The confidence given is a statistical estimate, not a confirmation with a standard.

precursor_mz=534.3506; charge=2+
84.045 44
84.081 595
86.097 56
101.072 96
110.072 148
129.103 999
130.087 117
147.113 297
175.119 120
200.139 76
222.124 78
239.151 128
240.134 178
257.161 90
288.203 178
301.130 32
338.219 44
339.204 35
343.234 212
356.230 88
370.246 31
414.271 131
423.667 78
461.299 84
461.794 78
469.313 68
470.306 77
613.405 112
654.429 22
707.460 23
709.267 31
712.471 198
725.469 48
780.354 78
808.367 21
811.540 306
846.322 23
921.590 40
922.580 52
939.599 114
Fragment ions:
m/z 147.113: y1 +K
m/z 343.234: y3 +PV
m/z 414.271: y4 +A
m/z 613.405: y6 +AK
m/z 712.471: y7 +V
m/z 811.540: y8 +V
m/z 939.599: y9 +Q
m/z 470.306: y9^2
m/z 257.161: b2 +KQ
m/z 356.230: b3 +V
m/z 654.429: b6 +VAK
m/z 725.469: b7 +A
m/z 921.590: b9 +PV
m/z 461.299: b9^2
m/z 129.103: y1-H2O
m/z 130.087: y1-NH3
m/z 922.580: y9-NH3
m/z 461.794: y9-NH3^2
m/z 239.151: b2-H2O
m/z 240.134: b2-NH3
m/z 338.219: b3-H2O
m/z 339.204: b3-NH3
m/z 707.460: b7-H2O
m/z 200.139: int(AK)
m/z 370.246: int(VAKA)
m/z 84.045: imm(Q-NH3)
m/z 84.081: imm(K-NH3)
m/z 101.072: imm(Q)
Ranking:
#1 KQVVAKAPVK: 0.99
Modified residues: none
Molecular formula: C49H90N14O12
Mass error: +0.4 ppm
Cleavages seen: 7 of 9
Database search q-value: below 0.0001
Measured neutral mass: 1066.687 Da

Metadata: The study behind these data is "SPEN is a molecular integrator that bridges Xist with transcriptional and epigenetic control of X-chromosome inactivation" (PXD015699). The biological material was derived from Mus musculus. Sample conditions: material: nuclear extract; extract: GFP-trap immunoprecipitate. Proteins were subjected to digestion with trypsin. Instrument: Q Exactive HF-X; fragmentation: HCD.